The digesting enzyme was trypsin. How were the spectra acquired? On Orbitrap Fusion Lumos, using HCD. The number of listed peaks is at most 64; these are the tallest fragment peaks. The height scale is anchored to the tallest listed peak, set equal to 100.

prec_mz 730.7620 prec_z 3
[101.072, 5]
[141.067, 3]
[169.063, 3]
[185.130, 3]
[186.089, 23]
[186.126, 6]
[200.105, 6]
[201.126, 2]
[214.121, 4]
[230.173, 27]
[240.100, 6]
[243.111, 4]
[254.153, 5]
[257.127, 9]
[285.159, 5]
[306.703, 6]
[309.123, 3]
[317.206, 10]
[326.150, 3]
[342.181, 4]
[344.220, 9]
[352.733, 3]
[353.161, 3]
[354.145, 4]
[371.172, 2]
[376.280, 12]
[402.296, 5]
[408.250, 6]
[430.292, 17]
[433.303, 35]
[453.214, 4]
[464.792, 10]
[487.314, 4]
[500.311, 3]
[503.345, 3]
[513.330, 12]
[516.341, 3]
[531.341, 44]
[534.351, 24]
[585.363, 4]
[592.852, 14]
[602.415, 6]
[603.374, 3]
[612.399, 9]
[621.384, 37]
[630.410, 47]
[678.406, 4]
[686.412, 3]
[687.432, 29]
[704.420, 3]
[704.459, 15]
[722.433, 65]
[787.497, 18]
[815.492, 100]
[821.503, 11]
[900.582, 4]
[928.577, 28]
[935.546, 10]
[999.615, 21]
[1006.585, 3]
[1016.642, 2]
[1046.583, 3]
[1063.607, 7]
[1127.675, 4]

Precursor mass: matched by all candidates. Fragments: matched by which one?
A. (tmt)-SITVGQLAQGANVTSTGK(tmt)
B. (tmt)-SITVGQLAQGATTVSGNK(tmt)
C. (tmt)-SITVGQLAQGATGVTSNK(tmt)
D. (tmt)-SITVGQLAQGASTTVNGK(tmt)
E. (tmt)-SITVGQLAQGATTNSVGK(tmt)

Option A. b and y ion matches: 18 for A, 13 for B, 14 for C, 14 for D and 14 for E.

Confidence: 99%
Peak labels: 376.280 = y1; 433.303 = y2; 534.351 = y3; 621.384 = y4; 722.433 = y5; 821.503 = y6; 935.546 = y7; 1006.585 = y8; 1063.607 = y9; 317.206 = b1; 430.292 = b2; 531.341 = b3; 630.410 = b4; 687.432 = b5; 815.492 = b6; 928.577 = b7; 999.615 = b8; 1127.675 = b9; 516.341 = y3-H2O; 603.374 = y4-H2O; 704.420 = y5-H2O; 1046.583 = y9-NH3; 513.330 = b3-H2O; 612.399 = b4-H2O; 402.296 = a2; 503.345 = a3; 602.415 = a4; 787.497 = a6; 900.582 = a7; 185.130 = LA internal; 186.089 = GQ internal; 186.126 = NV-CO internal; 200.105 = AQ internal; 201.126 = TV internal; 214.121 = NV internal; 243.111 = GAN internal; 257.127 = AQG internal; 285.159 = VGQ internal; 342.181 = GANV internal; 371.172 = QGAN internal; 101.072 = imm Q; 230.173 = whole tag